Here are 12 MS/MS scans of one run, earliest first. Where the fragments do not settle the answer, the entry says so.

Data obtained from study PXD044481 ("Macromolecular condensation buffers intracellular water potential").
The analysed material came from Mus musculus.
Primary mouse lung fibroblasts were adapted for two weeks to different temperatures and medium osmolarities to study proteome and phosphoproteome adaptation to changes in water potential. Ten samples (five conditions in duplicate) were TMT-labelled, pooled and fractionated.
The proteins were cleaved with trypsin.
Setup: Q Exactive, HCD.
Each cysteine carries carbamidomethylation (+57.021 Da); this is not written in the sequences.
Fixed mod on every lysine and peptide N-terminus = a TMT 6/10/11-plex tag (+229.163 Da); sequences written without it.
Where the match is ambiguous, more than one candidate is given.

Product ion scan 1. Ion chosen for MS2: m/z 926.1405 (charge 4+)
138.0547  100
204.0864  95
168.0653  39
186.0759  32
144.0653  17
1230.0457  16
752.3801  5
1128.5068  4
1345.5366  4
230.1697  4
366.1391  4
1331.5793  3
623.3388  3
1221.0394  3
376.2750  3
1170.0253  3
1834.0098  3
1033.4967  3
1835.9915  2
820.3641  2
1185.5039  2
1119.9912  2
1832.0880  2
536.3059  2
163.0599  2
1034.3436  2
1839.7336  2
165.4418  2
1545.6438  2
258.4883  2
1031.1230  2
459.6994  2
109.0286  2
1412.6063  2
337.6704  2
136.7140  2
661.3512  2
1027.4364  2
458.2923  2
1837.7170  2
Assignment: NETHSICSACDESCK, glycosylated (about 1445 Da of glycan, composition uncertain), taking the precursor as the M+1 isotope peak, 90%
Ion assignments:
138.0547  100 (ox HexNAc fragment)
204.0864  95 (ox HexNAc)
168.0653  39 (ox HexNAc-2H2O)
186.0759  32 (ox HexNAc-H2O)
144.0653  17 (ox HexNAc fragment)
1230.0457  16 (Y1(2+))
752.3801  5 (y4)
1128.5068  4 (Y0(2+))
1345.5366  4 (y9)
230.1697  4 (tag ion)
366.1391  4 (ox HexHexNAc)
1331.5793  3 (Y2(2+))
623.3388  3 (y3)
1221.0394  3 (n/a)
376.2750  3 (y1)
1170.0253  3 (n/a)
1834.0098  3 (n/a)
1033.4967  3 (n/a)
1835.9915  2 (n/a)
820.3641  2 (Y1(3+))
1185.5039  2 (y8)
1119.9912  2 (n/a)
1832.0880  2 (n/a)
536.3059  2 (y2)
163.0599  2 (n/a)
1034.3436  2 (n/a)
1839.7336  2 (n/a)
165.4418  2 (n/a)
1545.6438  2 (y11)
258.4883  2 (n/a)
1031.1230  2 (n/a)
459.6994  2 (n/a)
109.0286  2 (n/a)
1412.6063  2 (Y3(2+))
337.6704  2 (n/a)
136.7140  2 (n/a)
661.3512  2 (n/a)
1027.4364  2 (y6)
458.2923  2 (n/a)
1837.7170  2 (n/a)

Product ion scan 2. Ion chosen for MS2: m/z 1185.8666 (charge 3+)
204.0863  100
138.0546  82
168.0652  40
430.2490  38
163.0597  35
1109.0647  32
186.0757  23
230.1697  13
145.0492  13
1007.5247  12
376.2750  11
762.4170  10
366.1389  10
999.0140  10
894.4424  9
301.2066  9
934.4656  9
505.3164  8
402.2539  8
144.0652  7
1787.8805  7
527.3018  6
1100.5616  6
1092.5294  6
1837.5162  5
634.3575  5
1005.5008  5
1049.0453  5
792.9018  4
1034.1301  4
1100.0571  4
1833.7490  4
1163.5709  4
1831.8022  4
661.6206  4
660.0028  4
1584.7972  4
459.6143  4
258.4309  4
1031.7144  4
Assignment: AEPPLN(HexNAc2Hex7)ASAGDQEEK via the M+1 peak, 90%
Ion assignments:
204.0863  100 (ox HexNAc)
138.0546  82 (ox HexNAc fragment)
168.0652  40 (ox HexNAc-2H2O)
430.2490  38 (b2)
163.0597  35 (n/a)
1109.0647  32 (Y1(2+))
186.0757  23 (ox HexNAc-H2O)
230.1697  13 (tag ion)
145.0492  13 (n/a)
1007.5247  12 (Y0(2+))
376.2750  11 (y1)
762.4170  10 (y4)
366.1389  10 (ox HexHexNAc)
999.0140  10 (n/a)
894.4424  9 (n/a)
301.2066  9 (b1)
934.4656  9 (y6)
505.3164  8 (y2)
402.2539  8 (a2)
144.0652  7 (ox HexNAc fragment)
1787.8805  7 (n/a)
527.3018  6 (b3)
1100.5616  6 (n/a)
1092.5294  6 (y8)
1837.5162  5 (n/a)
634.3575  5 (y3)
1005.5008  5 (y7)
1049.0453  5 (n/a)
792.9018  4 (y13(2+))
1034.1301  4 (n/a)
1100.0571  4 (n/a)
1833.7490  4 (n/a)
1163.5709  4 (y9)
1831.8022  4 (n/a)
661.6206  4 (n/a)
660.0028  4 (n/a)
1584.7972  4 (y13)
459.6143  4 (n/a)
258.4309  4 (n/a)
1031.7144  4 (n/a)

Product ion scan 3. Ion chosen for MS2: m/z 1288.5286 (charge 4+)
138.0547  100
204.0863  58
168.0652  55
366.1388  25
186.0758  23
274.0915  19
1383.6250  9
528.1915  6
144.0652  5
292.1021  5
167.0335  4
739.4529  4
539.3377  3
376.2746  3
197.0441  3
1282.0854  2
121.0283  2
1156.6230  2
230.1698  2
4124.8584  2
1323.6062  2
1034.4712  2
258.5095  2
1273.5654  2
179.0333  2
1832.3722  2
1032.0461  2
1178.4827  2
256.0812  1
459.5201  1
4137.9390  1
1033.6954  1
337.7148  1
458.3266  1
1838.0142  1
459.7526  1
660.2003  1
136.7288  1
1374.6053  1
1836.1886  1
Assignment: EGETCGAEDNDTCGVSLYK carrying about 2588 Da of N-glycan of unsettled composition, 90%
Ion assignments:
138.0547  100 (ox HexNAc fragment)
204.0863  58 (ox HexNAc)
168.0652  55 (ox HexNAc-2H2O)
366.1388  25 (ox HexHexNAc)
186.0758  23 (ox HexNAc-H2O)
274.0915  19 (n/a)
1383.6250  9 (Y1(2+))
528.1915  6 (ox Hex2HexNAc)
144.0652  5 (ox HexNAc fragment)
292.1021  5 (n/a)
167.0335  4 (n/a)
739.4529  4 (y4)
539.3377  3 (y2)
376.2746  3 (y1)
197.0441  3 (n/a)
1282.0854  2 (Y0(2+))
121.0283  2 (n/a)
1156.6230  2 (y8)
230.1698  2 (tag ion)
4124.8584  2 (n/a)
1323.6062  2 (n/a)
1034.4712  2 (n/a)
258.5095  2 (n/a)
1273.5654  2 (n/a)
179.0333  2 (n/a)
1832.3722  2 (n/a)
1032.0461  2 (n/a)
1178.4827  2 (b9)
256.0812  1 (n/a)
459.5201  1 (n/a)
4137.9390  1 (n/a)
1033.6954  1 (n/a)
337.7148  1 (n/a)
458.3266  1 (n/a)
1838.0142  1 (n/a)
459.7526  1 (n/a)
660.2003  1 (n/a)
136.7288  1 (n/a)
1374.6053  1 (n/a)
1836.1886  1 (n/a)

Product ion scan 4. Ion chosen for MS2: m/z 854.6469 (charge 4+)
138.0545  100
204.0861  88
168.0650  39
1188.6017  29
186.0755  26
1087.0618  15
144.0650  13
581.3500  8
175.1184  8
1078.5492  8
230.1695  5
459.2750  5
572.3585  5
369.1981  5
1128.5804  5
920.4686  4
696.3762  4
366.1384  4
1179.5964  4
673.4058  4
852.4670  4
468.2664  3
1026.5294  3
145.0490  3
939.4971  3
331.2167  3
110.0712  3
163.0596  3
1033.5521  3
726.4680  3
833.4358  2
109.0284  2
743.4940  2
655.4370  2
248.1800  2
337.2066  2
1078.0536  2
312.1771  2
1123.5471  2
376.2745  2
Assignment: TQLTCSLNSSGVDIVGHR carrying about 1241 Da of N-glycan of unsettled composition, taking the precursor as the M+1 isotope peak, 90%
Ion assignments:
138.0545  100 (ox HexNAc fragment)
204.0861  88 (ox HexNAc)
168.0650  39 (ox HexNAc-2H2O)
1188.6017  29 (Y1(2+))
186.0755  26 (ox HexNAc-H2O)
1087.0618  15 (Y0(2+))
144.0650  13 (ox HexNAc fragment)
581.3500  8 (y5)
175.1184  8 (y1)
1078.5492  8 (n/a)
230.1695  5 (tag ion)
459.2750  5 (b2)
572.3585  5 (b3)
369.1981  5 (y3)
1128.5804  5 (n/a)
920.4686  4 (b6)
696.3762  4 (y6)
366.1384  4 (ox HexHexNAc)
1179.5964  4 (n/a)
673.4058  4 (b4)
852.4670  4 (y8)
468.2664  3 (y4)
1026.5294  3 (y10)
145.0490  3 (n/a)
939.4971  3 (y9)
331.2167  3 (b1)
110.0712  3 (imm(H))
163.0596  3 (n/a)
1033.5521  3 (b7)
726.4680  3 (n/a)
833.4358  2 (b5)
109.0284  2 (n/a)
743.4940  2 (n/a)
655.4370  2 (n/a)
248.1800  2 (n/a)
337.2066  2 (n/a)
1078.0536  2 (n/a)
312.1771  2 (y2)
1123.5471  2 (y11-17)
376.2745  2 (n/a)

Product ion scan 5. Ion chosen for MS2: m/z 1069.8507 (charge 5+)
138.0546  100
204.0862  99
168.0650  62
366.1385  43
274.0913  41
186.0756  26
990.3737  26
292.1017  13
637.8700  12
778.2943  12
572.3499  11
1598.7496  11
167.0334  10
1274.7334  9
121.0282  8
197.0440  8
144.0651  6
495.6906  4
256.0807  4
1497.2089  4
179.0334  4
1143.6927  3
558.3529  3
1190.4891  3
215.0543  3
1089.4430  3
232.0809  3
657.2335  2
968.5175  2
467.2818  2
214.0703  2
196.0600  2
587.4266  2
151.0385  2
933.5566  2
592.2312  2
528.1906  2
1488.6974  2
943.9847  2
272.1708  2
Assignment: KVSCPIMPCSNATVPDGECCPR carrying about 2352 Da of N-glycan of unsettled composition, 90%
Ion assignments:
138.0546  100 (ox HexNAc fragment)
204.0862  99 (ox HexNAc)
168.0650  62 (ox HexNAc-2H2O)
366.1385  43 (ox HexHexNAc)
274.0913  41 (ox NeuAc-H2O)
186.0756  26 (ox HexNAc-H2O)
990.3737  26 (y8)
292.1017  13 (ox NeuAc)
637.8700  12 (b7(2+))
778.2943  12 (y6)
572.3499  11 (b6(2+))
1598.7496  11 (Y1(2+))
167.0334  10 (n/a)
1274.7334  9 (b7)
121.0282  8 (n/a)
197.0440  8 (n/a)
144.0651  6 (ox HexNAc fragment)
495.6906  4 (y8(2+))
256.0807  4 (n/a)
1497.2089  4 (Y0(2+))
179.0334  4 (n/a)
1143.6927  3 (b6)
558.3529  3 (n/a)
1190.4891  3 (y10)
215.0543  3 (n/a)
1089.4430  3 (y9)
232.0809  3 (n/a)
657.2335  2 (ox HexHexNAcNeuAc)
968.5175  2 (n/a)
467.2818  2 (b4(2+))
214.0703  2 (n/a)
196.0600  2 (n/a)
587.4266  2 (b1)
151.0385  2 (n/a)
933.5566  2 (b4)
592.2312  2 (y4)
528.1906  2 (ox Hex2HexNAc)
1488.6974  2 (n/a)
943.9847  2 (b13-18(2+))
272.1708  2 (y2)

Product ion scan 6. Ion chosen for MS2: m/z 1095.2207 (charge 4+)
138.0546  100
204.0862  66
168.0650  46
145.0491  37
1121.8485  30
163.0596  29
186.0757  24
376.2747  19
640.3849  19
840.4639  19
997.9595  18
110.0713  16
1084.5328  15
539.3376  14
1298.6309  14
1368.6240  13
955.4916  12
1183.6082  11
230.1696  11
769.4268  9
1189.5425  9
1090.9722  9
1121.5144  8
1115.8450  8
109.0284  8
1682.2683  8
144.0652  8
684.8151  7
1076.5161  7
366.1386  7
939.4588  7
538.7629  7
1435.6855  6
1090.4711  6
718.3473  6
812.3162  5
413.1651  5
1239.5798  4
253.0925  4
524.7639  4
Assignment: no confident match

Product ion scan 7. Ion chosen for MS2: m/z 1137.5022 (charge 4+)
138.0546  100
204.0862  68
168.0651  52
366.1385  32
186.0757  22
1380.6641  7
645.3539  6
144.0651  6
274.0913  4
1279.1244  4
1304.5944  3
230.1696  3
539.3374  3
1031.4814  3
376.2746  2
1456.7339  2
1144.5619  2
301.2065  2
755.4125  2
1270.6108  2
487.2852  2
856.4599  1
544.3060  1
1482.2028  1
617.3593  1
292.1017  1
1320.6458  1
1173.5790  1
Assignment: AWGTPCELCPSVNTSEYK plus an N-glycan near 1988 Da; its composition is open, taking the precursor as the M+2 isotope peak, 90%
Ion assignments:
138.0546  100 (ox HexNAc fragment)
204.0862  68 (ox HexNAc)
168.0651  52 (ox HexNAc-2H2O)
366.1385  32 (ox HexHexNAc)
186.0757  22 (ox HexNAc-H2O)
1380.6641  7 (Y1(2+))
645.3539  6 (b4)
144.0651  6 (ox HexNAc fragment)
274.0913  4 (n/a)
1279.1244  4 (Y0(2+))
1304.5944  3 (b9)
230.1696  3 (tag ion)
539.3374  3 (y2)
1031.4814  3 (b7)
376.2746  2 (y1)
1456.7339  2 (n/a)
1144.5619  2 (b8)
301.2065  2 (b1)
755.4125  2 (y4)
1270.6108  2 (n/a)
487.2852  2 (b2)
856.4599  1 (y5)
544.3060  1 (b3)
1482.2028  1 (Y2(2+))
617.3593  1 (a4)
292.1017  1 (n/a)
1320.6458  1 (n/a)
1173.5790  1 (n/a)

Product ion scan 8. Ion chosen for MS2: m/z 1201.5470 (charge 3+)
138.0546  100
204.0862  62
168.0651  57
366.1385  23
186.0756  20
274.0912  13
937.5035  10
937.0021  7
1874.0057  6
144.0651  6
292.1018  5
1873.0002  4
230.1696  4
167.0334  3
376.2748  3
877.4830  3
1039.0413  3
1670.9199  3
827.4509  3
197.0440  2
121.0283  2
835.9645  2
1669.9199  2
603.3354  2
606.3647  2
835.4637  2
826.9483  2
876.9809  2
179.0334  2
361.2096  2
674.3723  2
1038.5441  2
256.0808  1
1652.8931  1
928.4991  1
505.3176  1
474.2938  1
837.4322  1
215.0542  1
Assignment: MLEAYNLTEK carrying about 1931 Da of N-glycan of unsettled composition, taking the precursor as the M+2 isotope peak, 90%
Ion assignments:
138.0546  100 (ox HexNAc fragment)
204.0862  62 (ox HexNAc)
168.0651  57 (ox HexNAc-2H2O)
366.1385  23 (ox HexHexNAc)
186.0756  20 (ox HexNAc-H2O)
274.0912  13 (n/a)
937.5035  10 (Y1(2+)+i)
937.0021  7 (Y1(2+))
1874.0057  6 (Y1+i)
144.0651  6 (ox HexNAc fragment)
292.1018  5 (n/a)
1873.0002  4 (Y1)
230.1696  4 (tag ion)
167.0334  3 (n/a)
376.2748  3 (y1)
877.4830  3 (n/a)
1039.0413  3 (Y2(2+)+i)
1670.9199  3 (Y0+i)
827.4509  3 (n/a)
197.0440  2 (n/a)
121.0283  2 (n/a)
835.9645  2 (Y0(2+)+i)
1669.9199  2 (Y0)
603.3354  2 (b3)
606.3647  2 (y3)
835.4637  2 (Y0(2+))
826.9483  2 (n/a)
876.9809  2 (n/a)
179.0334  2 (n/a)
361.2096  2 (b1)
674.3723  2 (b4)
1038.5441  2 (Y2(2+))
256.0808  1 (n/a)
1652.8931  1 (n/a)
928.4991  1 (n/a)
505.3176  1 (y2)
474.2938  1 (b2)
837.4322  1 (b5)
215.0542  1 (n/a)

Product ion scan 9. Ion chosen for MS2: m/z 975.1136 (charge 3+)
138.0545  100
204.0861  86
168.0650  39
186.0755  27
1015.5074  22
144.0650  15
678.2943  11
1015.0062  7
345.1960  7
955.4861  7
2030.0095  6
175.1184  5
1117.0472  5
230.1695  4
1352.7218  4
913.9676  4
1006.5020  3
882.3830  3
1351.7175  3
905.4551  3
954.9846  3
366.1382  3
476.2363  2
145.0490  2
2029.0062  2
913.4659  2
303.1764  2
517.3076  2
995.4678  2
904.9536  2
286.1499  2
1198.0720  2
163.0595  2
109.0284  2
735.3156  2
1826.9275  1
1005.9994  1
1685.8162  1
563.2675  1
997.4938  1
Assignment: DMSDGFISN(HexNAc3Hex3)LTIQR via the M+2 peak, 90%
Ion assignments:
138.0545  100 (ox HexNAc fragment)
204.0861  86 (ox HexNAc)
168.0650  39 (ox HexNAc-2H2O)
186.0755  27 (ox HexNAc-H2O)
1015.5074  22 (Y1(2+)+i)
144.0650  15 (ox HexNAc fragment)
678.2943  11 (b4)
1015.0062  7 (Y1(2+))
345.1960  7 (b1)
955.4861  7 (n/a)
2030.0095  6 (Y1+i)
175.1184  5 (y1)
1117.0472  5 (n/a)
230.1695  4 (tag ion)
1352.7218  4 (n/a)
913.9676  4 (Y0(2+)+i)
1006.5020  3 (n/a)
882.3830  3 (b6)
1351.7175  3 (n/a)
905.4551  3 (n/a)
954.9846  3 (n/a)
366.1382  3 (ox HexHexNAc)
476.2363  2 (b2)
145.0490  2 (n/a)
2029.0062  2 (Y1)
913.4659  2 (Y0(2+))
303.1764  2 (y2)
517.3076  2 (y4)
995.4678  2 (b7)
904.9536  2 (n/a)
286.1499  2 (y2-17)
1198.0720  2 (n/a)
163.0595  2 (n/a)
109.0284  2 (n/a)
735.3156  2 (b5)
1826.9275  1 (n/a)
1005.9994  1 (n/a)
1685.8162  1 (n/a)
563.2675  1 (b3)
997.4938  1 (n/a)

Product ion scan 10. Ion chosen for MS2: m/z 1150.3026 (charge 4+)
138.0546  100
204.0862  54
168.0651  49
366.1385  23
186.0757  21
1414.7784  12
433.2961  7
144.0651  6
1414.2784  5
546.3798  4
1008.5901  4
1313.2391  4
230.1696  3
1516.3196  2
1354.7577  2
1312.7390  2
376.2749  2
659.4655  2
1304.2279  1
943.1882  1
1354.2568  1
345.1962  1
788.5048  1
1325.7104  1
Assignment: DIKEAGNITTDGYEILGK plus an N-glycan near 1972 Da; its composition is open, taking the precursor as the M+2 isotope peak, 90%
Ion assignments:
138.0546  100 (ox HexNAc fragment)
204.0862  54 (ox HexNAc)
168.0651  49 (ox HexNAc-2H2O)
366.1385  23 (ox HexHexNAc)
186.0757  21 (ox HexNAc-H2O)
1414.7784  12 (Y1(2+)+i)
433.2961  7 (y2)
144.0651  6 (ox HexNAc fragment)
1414.2784  5 (Y1(2+))
546.3798  4 (y3)
1008.5901  4 (y7)
1313.2391  4 (Y0(2+)+i)
230.1696  3 (tag ion)
1516.3196  2 (n/a)
1354.7577  2 (n/a)
1312.7390  2 (Y0(2+))
376.2749  2 (y1)
659.4655  2 (y4)
1304.2279  1 (n/a)
943.1882  1 (Y1(3+))
1354.2568  1 (n/a)
345.1962  1 (b1)
788.5048  1 (y5)
1325.7104  1 (y10)

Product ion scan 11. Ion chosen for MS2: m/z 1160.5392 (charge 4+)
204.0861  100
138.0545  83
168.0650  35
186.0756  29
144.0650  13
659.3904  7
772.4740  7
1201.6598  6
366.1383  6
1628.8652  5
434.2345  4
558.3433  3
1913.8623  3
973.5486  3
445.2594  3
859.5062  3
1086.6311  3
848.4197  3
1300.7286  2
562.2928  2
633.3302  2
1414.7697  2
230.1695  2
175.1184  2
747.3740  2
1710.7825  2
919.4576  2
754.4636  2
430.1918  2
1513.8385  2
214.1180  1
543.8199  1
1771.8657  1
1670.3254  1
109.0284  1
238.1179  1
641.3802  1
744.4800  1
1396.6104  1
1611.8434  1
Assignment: not identified

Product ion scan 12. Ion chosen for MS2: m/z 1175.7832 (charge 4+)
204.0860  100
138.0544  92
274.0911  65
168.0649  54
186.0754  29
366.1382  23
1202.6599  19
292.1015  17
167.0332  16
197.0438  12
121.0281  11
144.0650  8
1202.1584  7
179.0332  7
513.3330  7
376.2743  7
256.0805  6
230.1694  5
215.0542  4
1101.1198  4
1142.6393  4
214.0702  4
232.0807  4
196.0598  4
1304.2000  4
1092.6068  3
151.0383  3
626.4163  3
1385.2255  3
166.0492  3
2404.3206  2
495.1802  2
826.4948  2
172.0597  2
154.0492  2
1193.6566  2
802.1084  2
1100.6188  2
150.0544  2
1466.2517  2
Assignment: GLGFNLTELAEAEIHK, glycosylated (about 2499 Da of glycan, composition uncertain), taking the precursor as the M+1 isotope peak, 90%
Ion assignments:
204.0860  100 (ox HexNAc)
138.0544  92 (ox HexNAc fragment)
274.0911  65 (n/a)
168.0649  54 (ox HexNAc-2H2O)
186.0754  29 (ox HexNAc-H2O)
366.1382  23 (ox HexHexNAc)
1202.6599  19 (Y1(2+)+i)
292.1015  17 (n/a)
167.0332  16 (n/a)
197.0438  12 (n/a)
121.0281  11 (n/a)
144.0650  8 (ox HexNAc fragment)
1202.1584  7 (Y1(2+))
179.0332  7 (n/a)
513.3330  7 (y2)
376.2743  7 (y1)
256.0805  6 (n/a)
230.1694  5 (tag ion)
215.0542  4 (n/a)
1101.1198  4 (Y0(2+)+i)
1142.6393  4 (n/a)
214.0702  4 (n/a)
232.0807  4 (n/a)
196.0598  4 (n/a)
1304.2000  4 (n/a)
1092.6068  3 (n/a)
151.0383  3 (n/a)
626.4163  3 (y3)
1385.2255  3 (n/a)
166.0492  3 (n/a)
2404.3206  2 (n/a)
495.1802  2 (n/a)
826.4948  2 (y5)
172.0597  2 (n/a)
154.0492  2 (n/a)
1193.6566  2 (n/a)
802.1084  2 (n/a)
1100.6188  2 (Y0(2+))
150.0544  2 (n/a)
1466.2517  2 (n/a)